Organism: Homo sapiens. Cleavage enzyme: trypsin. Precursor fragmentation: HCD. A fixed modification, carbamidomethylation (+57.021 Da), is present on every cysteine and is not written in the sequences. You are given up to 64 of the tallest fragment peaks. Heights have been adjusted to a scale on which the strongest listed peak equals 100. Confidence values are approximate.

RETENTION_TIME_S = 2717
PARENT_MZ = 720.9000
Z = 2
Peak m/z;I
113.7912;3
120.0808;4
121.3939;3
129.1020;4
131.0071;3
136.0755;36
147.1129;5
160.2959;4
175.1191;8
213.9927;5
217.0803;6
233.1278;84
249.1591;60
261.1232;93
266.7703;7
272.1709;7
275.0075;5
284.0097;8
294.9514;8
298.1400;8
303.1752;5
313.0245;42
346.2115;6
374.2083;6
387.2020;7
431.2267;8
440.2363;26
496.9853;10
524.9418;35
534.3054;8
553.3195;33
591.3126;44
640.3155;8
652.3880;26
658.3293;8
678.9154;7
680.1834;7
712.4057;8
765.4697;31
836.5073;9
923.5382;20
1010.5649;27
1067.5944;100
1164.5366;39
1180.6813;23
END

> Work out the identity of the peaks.
120.0808 is imm(F), 175.1191 is y1, 233.1278 is a2, 261.1232 is b2, 303.1752 is y2, 346.2115 is a3, 374.2083 is b3, 431.2267 is b4, 440.2363 is y3, 534.3054 is y10 2+, 553.3195 is y4, 652.3880 is y5, 658.3293 is b7-H2O, 765.4697 is y6, 836.5073 is y7, 923.5382 is y8, 1010.5649 is y9, 1067.5944 is y10, 1180.6813 is y11

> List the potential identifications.
- [+42.0106]-AFIGSSALVIHQR (near certain)

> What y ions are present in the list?
y1, y2, y3, y4, y5, y6, y7, y8, y9, y10 and y11.

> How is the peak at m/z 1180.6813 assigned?
The ion y11 gives the peak at m/z 1180.6813; it corresponds to the last 11 residues (IGSSALVIHQR), charge 1+.